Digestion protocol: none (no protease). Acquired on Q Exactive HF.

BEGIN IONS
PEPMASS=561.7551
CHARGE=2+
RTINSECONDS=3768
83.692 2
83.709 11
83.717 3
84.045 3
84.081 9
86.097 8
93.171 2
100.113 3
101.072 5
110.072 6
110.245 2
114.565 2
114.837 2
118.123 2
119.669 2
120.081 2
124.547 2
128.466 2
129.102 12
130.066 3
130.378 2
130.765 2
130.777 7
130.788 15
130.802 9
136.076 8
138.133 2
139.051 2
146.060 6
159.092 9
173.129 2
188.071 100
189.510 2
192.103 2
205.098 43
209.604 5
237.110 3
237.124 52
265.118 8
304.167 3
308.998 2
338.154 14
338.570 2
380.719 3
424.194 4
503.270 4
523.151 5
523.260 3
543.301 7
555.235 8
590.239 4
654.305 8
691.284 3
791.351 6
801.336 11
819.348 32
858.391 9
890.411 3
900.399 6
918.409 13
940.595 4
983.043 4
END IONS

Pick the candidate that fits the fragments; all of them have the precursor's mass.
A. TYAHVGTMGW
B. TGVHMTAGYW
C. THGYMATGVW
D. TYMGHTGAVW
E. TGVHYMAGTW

D, peptide TYMGHTGAVW.

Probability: 0.99
Peak assignments: y1+ 205.098; y2+ 304.167; y8+ 858.391; b2+ 265.118; b5+ 590.239; b6+ 691.284; b8+ 819.348; b9+ 918.409; b8-H2O+ 801.336; b9-H2O+ 900.399; a2+ 237.124; a8+ 791.351; Imm-H 110.072; Imm-Y 136.076; Imm-W 159.092